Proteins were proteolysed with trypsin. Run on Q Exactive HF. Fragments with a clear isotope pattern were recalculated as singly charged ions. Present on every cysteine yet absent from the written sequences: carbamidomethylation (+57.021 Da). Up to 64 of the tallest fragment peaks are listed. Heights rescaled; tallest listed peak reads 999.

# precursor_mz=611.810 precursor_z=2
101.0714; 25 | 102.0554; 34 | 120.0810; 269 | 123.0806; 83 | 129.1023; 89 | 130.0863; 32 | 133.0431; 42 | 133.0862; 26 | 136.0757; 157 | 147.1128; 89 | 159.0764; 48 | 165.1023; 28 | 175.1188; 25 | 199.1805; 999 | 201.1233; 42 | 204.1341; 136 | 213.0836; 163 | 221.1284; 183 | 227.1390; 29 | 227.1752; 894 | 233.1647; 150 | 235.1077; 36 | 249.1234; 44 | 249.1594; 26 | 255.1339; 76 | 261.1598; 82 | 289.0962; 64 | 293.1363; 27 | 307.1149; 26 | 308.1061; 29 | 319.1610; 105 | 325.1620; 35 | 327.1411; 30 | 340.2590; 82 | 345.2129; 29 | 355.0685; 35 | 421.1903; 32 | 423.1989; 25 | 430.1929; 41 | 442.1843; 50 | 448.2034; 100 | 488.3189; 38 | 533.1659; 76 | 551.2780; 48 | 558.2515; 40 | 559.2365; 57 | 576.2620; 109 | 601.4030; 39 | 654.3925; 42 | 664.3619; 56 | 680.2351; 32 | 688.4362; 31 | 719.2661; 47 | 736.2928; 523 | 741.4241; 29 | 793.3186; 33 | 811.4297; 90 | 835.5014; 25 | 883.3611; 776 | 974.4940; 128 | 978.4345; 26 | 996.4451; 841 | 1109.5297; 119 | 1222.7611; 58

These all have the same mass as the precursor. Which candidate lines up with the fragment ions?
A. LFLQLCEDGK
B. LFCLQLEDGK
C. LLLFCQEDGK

Chosen: C (LLLFCQEDGK). b and y ions matched in the spectrum: 6 for A, 7 for B and 12 for C.

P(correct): 99%
What each peak is: y_1 at 147.1128 | y_2 at 204.1341 | y_3 at 319.1610 | y_4 at 448.2034 | y_5 at 576.2620 | y_6 at 736.2928 | y_7 at 883.3611 | y_7^2+ at 442.1843 | y_8 at 996.4451 | y_9 at 1109.5297 | b_2 at 227.1752 | b_3 at 340.2590 | y_1-H2O at 129.1023 | y_1-NH3 at 130.0863 | y_4-H2O at 430.1929 | y_5-H2O at 558.2515 | y_5-NH3 at 559.2365 | y_6-NH3 at 719.2661 | y_8-H2O at 978.4345 | a_2 at 199.1805 | int. LF-CO at 233.1647 | int. LF at 261.1598 | int. CQ at 289.0962 | int. FC at 308.1061 | int. LFC at 421.1903 | int. CQED at 533.1659 | immonium Q at 101.0714 | immonium E at 102.0554 | immonium F at 120.0810 | immonium C(cam) at 133.0431